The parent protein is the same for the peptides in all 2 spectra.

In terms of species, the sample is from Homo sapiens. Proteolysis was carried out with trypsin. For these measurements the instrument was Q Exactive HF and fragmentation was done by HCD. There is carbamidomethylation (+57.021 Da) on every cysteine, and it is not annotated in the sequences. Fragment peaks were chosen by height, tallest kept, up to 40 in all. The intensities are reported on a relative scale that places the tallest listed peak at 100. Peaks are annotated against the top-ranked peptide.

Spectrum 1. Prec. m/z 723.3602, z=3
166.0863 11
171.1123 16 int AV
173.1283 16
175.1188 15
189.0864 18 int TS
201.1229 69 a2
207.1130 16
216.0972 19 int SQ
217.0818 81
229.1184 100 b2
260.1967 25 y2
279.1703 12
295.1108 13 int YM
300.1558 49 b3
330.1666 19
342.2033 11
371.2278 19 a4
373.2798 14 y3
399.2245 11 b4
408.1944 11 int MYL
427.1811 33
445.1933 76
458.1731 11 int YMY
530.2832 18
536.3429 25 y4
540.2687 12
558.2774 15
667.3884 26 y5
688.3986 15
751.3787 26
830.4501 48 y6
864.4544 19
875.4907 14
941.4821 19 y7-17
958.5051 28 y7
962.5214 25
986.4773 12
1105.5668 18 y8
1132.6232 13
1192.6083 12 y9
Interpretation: VEAVSQTSSSSFQYMYLLK
Confidence in the match: 99%

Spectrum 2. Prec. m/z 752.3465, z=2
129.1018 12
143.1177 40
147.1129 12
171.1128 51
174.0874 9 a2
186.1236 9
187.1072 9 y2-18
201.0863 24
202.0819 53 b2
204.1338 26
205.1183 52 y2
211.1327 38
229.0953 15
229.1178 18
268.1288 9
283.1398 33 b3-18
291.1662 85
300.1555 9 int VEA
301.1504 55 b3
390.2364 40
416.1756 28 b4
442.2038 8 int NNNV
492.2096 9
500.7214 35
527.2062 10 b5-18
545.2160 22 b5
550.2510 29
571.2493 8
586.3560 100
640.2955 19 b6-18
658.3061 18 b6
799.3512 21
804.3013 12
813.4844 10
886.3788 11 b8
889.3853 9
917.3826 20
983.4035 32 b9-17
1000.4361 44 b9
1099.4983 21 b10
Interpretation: NSVDELNNNVEAVS
Confidence in the match: 99%

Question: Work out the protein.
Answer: Fibrinogen beta chain (FGB, P02675).

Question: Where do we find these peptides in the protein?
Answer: NSVDELNNNVEAVS (125-138), VEAVSQTSSSSFQYMYLLK (134-152).

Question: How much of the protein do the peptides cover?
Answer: 28/491 residues (6%).